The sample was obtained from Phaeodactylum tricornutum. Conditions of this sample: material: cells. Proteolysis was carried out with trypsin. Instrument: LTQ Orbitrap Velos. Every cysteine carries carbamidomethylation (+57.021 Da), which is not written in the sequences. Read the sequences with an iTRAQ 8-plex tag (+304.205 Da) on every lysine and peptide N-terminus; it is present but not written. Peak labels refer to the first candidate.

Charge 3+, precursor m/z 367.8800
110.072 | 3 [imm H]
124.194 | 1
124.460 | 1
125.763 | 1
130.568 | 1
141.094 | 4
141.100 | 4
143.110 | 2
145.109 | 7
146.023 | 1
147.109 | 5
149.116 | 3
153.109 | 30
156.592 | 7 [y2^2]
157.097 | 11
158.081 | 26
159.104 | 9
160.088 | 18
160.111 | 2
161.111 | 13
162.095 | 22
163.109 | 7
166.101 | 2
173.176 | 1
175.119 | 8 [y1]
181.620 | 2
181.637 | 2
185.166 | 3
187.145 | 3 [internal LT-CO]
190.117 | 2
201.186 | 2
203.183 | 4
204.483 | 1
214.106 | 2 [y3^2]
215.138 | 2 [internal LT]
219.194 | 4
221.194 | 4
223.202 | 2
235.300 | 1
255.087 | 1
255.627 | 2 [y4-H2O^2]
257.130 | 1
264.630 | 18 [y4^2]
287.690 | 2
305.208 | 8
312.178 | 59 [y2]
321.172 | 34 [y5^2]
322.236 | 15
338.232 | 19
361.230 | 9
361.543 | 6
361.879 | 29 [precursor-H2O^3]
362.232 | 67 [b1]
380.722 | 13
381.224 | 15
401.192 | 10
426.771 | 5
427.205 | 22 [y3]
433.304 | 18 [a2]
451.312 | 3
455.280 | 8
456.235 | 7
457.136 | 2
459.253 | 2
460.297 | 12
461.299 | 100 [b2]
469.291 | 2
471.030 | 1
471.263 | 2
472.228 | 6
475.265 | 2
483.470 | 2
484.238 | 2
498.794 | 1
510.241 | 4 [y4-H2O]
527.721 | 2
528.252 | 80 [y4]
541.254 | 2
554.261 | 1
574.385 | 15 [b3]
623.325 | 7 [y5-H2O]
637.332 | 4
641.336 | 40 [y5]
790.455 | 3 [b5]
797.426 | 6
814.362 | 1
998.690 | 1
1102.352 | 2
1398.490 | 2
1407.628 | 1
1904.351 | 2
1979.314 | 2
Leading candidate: GVLTDHR
Match confidence: near certain, 99%
Modifications: only the fixed ones | Elemental formula: C40[13C]7H80N15[15N]O14 | Monoisotopic mass: 1100.6245 Da | Share of listed intensity explained: 58% | Cleavages seen: 6 of 6 | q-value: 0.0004 | Neutral mass: 1100.618 Da | Order taken from the database: none